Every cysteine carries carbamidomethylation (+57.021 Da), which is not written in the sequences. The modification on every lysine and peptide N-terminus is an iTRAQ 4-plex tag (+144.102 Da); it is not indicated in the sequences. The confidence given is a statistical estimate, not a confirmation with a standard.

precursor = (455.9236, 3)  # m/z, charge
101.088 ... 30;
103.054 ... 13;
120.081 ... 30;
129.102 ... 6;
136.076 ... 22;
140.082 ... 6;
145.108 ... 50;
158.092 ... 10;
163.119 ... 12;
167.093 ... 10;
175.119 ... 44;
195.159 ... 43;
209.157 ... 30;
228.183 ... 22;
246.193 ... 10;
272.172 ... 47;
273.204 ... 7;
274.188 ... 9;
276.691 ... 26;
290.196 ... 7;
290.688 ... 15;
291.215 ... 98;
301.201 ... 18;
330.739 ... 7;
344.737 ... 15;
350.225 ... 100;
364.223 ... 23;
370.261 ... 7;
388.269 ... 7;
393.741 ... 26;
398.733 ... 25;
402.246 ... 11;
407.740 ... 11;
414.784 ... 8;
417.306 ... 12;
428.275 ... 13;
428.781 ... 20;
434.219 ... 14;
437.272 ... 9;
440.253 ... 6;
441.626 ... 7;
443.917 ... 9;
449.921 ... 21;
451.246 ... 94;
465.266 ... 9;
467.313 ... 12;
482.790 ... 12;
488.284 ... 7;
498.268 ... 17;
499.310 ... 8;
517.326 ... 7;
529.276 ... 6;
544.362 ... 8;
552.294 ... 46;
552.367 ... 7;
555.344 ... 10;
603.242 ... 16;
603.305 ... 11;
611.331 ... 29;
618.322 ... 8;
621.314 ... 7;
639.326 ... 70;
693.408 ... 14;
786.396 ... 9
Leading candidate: KYFSTCK
Chance of being right: 99%
Other candidates: none close
Modified residues: only the fixed ones | Error: +0.1 ppm | Matched intensity: 45% | Bonds covered: 6 of 6 | Protein's organism: Homo sapiens | Neutral mass: 1364.749 Da | Stretches of unproven order: none
Labelled peaks: imm. F 120.08 | imm. Y 136.08 | tag ion 145.11 | b(1)++ 209.16 | y(1)-H2O+ 273.20 | y(1)-NH3+ 274.19 | b(2)++ 290.69 | y(1)+ 291.22 | b(3)++ 364.22 | b(4)-H2O++ 398.73 | b(4)++ 407.74 | b(1)+ 417.31 | y(2)-NH3+ 434.22 | prec-H2O+++ 449.92 | y(2)+ 451.25 | b(6)-H2O++ 529.28 | y(3)+ 552.29 | y(4)-H2O+ 621.31 | y(4)+ 639.33 | y(5)+ 786.40

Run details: The sample is from Homo sapiens. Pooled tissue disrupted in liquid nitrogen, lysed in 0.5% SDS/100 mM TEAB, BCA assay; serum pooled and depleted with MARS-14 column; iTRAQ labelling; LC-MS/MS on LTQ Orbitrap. Peptides were generated by digestion with trypsin. The spectra come from LTQ Orbitrap, and fragmentation was by HCD.